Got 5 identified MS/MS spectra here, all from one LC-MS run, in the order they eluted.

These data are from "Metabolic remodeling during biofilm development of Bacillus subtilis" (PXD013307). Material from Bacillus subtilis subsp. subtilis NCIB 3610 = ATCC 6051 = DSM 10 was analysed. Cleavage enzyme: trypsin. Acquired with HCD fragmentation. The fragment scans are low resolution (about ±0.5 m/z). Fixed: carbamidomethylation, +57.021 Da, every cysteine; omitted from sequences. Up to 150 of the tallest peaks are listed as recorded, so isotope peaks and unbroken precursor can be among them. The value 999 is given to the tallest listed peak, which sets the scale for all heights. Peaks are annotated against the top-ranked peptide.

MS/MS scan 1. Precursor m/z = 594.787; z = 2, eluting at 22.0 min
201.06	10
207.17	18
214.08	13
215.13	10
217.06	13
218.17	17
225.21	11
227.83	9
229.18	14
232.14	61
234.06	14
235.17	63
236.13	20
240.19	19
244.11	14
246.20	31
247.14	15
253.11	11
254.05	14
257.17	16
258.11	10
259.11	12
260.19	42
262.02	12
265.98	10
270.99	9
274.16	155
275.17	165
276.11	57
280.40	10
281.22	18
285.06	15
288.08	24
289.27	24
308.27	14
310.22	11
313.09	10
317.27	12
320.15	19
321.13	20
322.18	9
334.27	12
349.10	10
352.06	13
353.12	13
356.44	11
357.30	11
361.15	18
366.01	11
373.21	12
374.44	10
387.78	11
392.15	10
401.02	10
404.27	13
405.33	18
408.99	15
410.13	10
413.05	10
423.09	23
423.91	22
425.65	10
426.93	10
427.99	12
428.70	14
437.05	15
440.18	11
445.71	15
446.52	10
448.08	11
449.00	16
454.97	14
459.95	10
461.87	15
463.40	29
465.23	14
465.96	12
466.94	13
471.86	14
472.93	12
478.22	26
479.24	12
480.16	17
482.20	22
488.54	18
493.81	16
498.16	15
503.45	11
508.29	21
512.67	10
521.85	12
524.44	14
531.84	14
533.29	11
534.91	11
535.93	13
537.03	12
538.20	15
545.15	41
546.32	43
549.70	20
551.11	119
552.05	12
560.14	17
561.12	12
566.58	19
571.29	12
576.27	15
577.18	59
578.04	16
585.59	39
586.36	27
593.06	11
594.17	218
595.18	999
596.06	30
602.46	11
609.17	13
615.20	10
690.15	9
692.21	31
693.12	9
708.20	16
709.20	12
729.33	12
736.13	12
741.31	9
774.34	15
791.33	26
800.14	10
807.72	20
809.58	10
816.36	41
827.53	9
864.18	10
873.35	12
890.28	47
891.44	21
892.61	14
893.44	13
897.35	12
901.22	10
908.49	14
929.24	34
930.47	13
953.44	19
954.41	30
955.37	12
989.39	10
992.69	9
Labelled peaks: y2 +AR (246.20); y4 +MT (478.22); y5 +H (615.20); y6 +N (729.33); y7 +S (816.36); b2 +CV (260.19); b3 +L (373.21); a2 (232.14)
First choice: CVLSNHMTAR - 90%
Modifications: only the fixed ones

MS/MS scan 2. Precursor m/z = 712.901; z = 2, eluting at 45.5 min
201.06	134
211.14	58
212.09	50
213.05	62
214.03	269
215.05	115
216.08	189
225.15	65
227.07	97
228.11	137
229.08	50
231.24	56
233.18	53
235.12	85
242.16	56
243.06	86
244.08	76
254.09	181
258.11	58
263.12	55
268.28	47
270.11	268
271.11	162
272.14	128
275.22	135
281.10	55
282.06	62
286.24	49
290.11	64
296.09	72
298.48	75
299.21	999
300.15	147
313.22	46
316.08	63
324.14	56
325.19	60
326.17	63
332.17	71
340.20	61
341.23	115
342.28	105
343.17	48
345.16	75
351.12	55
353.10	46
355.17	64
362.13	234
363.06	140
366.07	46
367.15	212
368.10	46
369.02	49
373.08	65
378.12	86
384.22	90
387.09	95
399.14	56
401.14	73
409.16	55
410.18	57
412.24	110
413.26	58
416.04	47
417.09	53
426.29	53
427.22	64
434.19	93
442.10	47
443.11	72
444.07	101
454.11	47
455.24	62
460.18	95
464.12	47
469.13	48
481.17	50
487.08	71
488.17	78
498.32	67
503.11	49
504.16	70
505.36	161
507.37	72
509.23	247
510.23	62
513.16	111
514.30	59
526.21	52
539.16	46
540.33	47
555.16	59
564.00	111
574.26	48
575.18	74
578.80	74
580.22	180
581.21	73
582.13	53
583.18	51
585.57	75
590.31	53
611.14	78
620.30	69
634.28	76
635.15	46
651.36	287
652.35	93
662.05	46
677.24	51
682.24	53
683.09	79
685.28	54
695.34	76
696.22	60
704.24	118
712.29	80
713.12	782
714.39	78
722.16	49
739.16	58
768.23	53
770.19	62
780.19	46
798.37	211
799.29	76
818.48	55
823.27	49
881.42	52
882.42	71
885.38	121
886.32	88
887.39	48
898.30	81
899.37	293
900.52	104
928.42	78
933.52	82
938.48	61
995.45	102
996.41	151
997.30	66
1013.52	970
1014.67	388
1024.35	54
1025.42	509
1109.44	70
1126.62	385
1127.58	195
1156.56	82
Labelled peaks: y2 +KK (275.22); y3 +S (362.13); y5 +AF (580.22); y6 +A (651.36); y7 +F (798.37); y9 +NT (1013.52); y10 +I (1126.62); y10(2+) (564.00); b3 +ANL (299.21); b4 +I (412.24); b5 +N (526.21); y8-H2O (881.42); y9-H2O (995.45); y9-NH3 (996.41); b3-H2O (281.10); b3-NH3 (282.06); b9-H2O (898.30); a4 (384.22); y4 or b5-NH3 (509.23); y8 or b9-NH3 (899.37); y5 isotope (581.21); y6 isotope (652.35); y7 isotope (799.29); y9-NH3 isotope (997.30); y9 isotope (1014.67); y10 isotope (1127.58)
First choice: ANLINTFAAFSKK - 99%
Modifications: none

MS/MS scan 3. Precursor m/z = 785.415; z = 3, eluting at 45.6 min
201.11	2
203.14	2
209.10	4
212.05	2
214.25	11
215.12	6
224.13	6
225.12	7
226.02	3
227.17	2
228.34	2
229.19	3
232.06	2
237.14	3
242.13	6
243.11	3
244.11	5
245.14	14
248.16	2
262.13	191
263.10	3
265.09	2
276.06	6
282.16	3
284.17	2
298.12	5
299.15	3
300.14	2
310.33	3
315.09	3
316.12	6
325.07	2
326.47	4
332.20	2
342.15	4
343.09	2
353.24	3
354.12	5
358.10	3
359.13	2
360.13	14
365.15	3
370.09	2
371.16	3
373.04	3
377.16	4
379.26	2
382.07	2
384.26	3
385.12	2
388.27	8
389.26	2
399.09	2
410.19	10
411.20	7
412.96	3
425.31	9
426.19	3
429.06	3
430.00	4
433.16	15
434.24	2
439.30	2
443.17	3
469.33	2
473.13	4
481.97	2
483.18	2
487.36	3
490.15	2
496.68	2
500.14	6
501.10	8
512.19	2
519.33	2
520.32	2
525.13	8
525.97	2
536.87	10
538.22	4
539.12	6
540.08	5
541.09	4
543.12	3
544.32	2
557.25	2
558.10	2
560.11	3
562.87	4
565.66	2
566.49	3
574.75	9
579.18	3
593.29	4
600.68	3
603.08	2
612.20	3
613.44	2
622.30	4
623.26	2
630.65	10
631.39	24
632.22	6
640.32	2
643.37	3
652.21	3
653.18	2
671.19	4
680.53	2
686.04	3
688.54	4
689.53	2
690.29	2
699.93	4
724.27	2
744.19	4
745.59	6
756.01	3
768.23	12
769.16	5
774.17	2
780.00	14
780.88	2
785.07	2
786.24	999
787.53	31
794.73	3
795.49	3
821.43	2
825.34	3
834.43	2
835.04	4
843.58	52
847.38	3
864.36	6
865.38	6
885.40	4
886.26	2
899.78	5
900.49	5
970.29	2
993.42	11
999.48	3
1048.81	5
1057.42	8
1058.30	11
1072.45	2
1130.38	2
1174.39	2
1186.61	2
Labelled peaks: y4 (500.14); y7 +HAR (864.36); y16(2+) (899.78); b2 +QL (242.13); b2-H2O (224.13); b2-NH3 (225.12); b4-H2O (410.19); a2 (214.25)
First choice: QLEGELPVLDLPADHARPPMR - 90%
Modifications: none

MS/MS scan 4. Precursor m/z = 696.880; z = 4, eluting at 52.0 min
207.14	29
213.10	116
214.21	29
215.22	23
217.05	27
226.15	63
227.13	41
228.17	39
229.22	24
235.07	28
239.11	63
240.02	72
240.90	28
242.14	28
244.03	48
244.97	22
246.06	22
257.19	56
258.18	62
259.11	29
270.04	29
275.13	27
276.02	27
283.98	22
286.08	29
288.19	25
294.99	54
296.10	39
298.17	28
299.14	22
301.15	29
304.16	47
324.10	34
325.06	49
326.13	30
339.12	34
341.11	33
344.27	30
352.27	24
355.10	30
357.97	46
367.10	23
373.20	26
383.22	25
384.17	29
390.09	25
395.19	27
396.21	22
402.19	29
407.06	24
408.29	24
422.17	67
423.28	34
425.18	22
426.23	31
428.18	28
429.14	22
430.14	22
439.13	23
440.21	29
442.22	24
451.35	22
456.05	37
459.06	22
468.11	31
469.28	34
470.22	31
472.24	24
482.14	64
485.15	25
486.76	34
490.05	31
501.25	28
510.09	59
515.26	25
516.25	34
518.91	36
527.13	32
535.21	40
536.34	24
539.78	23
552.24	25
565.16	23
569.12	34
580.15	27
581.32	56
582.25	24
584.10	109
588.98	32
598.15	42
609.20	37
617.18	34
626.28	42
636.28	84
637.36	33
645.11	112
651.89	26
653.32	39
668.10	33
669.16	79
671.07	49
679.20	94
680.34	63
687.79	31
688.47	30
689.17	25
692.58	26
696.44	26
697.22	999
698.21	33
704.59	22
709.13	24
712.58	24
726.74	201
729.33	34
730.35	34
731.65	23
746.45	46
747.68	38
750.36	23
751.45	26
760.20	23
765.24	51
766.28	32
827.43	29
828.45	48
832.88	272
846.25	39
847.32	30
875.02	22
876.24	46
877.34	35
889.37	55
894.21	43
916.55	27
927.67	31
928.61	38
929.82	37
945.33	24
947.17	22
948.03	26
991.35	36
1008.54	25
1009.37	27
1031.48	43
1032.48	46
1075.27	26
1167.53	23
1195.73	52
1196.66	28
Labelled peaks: y2 +QK (275.13); y3 +F (422.17); y4 +L (535.21); y5 +T (636.28); y6 +E (765.24); y8 +NE (1008.54); b4 (482.14); b5 +V (581.32); b8 +PIR (947.17); b11(2+) +IDL (645.11); b12(2+) +Y (726.74); b14(2+) +PD (832.88); b18(2+) (1075.27); b5 isotope (582.25); y5 isotope (637.36); y6 isotope (766.28)
First choice: KQPQVPIRIDLYPDINEETLFQK - 99%
Modifications: none

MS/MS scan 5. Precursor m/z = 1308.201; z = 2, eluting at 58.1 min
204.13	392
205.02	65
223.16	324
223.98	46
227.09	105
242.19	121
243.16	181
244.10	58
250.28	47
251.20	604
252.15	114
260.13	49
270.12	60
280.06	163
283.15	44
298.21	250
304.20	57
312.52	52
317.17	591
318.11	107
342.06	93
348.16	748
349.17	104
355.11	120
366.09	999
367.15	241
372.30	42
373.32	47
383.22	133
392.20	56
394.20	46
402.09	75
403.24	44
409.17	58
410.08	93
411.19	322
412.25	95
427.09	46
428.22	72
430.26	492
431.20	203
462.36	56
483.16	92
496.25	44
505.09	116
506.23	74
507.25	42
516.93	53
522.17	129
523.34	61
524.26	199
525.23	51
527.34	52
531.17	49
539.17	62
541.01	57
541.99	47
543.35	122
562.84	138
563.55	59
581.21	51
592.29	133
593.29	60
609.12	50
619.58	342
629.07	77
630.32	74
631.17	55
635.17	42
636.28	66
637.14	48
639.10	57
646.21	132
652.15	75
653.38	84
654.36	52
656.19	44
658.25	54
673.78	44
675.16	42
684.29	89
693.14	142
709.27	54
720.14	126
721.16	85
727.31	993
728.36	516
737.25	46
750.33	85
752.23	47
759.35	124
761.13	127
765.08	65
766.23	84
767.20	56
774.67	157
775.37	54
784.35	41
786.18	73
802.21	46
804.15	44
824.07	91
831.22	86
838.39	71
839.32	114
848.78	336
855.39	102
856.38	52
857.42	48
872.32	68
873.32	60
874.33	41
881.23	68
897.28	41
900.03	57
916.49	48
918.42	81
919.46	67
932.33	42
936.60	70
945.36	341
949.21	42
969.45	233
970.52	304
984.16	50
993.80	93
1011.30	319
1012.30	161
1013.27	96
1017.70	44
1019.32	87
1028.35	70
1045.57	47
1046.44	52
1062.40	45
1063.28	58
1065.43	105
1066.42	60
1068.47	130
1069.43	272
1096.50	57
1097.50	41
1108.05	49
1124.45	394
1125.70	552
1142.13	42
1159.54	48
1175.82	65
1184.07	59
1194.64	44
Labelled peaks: y2 +GK (204.13); y3 +I (317.17); y4 +I (430.26); y5 +I (543.35); y7 +PS (727.31); y8 +Q (855.39); y9 +N (969.45); y10 +V (1068.47); y19(2+) (1125.70); b2 +HL (251.20); b3 +D (366.09); b5 +PE (592.29); b6 +Q (720.14); b8 +QY (1011.30); b9 +L (1124.45); b3-H2O (348.16); b7-NH3 (831.22); a2 (223.16); a9 (1096.50); b3 isotope (367.15); b5 isotope (593.29); y7 isotope (728.36); y8 isotope (856.38); b8 isotope (1012.30)
First choice: HLDPEQQYLLFYVNQPSIIIGK - 99%
Modifications: none